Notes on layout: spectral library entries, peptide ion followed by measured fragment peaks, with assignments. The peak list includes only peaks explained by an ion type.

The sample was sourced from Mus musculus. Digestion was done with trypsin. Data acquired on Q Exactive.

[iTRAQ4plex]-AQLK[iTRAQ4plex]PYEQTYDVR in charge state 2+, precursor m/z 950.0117
<pre>
145.108 21.6 whole tag
158.092 10.6 y1-NH3
175.119 50.2 y1
188.151 5.0 a1
216.146 9.0 b1
233.128 7.6 int. PY-CO
257.161 9.0 y2-NH3
261.123 6.8 int. PY
274.187 100.0 y2
316.209 5.8 a2
344.205 32.3 b2
390.166 6.0 int. PYE
429.295 9.6 a3
457.289 18.8 b3
518.224 6.1 int. PYEQ
701.491 11.1 a4
729.487 20.4 b4
781.386 6.8 y6
1170.544 38.3 y9
</pre>
Chance of being right: 0.99

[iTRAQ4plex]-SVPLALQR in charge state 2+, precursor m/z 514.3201
<pre>
145.109 28.6 whole tag
158.093 5.9 y1-NH3
175.119 37.3 y1
183.149 6.6 int. PL-CO
204.146 13.2 a1
211.144 7.5 int. PL
232.141 48.3 b1
282.181 16.1 int. PLA
286.151 8.2 y2-NH3
303.215 12.0 a2
331.210 17.7 b2
395.265 6.4 int. PLAL
399.235 4.9 y3-NH3
416.262 6.2 y3
487.299 9.7 y4
541.347 8.7 b4
600.384 9.5 y5
612.385 9.8 b5
680.410 12.4 y6-NH3
697.436 100.0 y6
796.505 19.3 y7
</pre>
Chance of being right: 0.99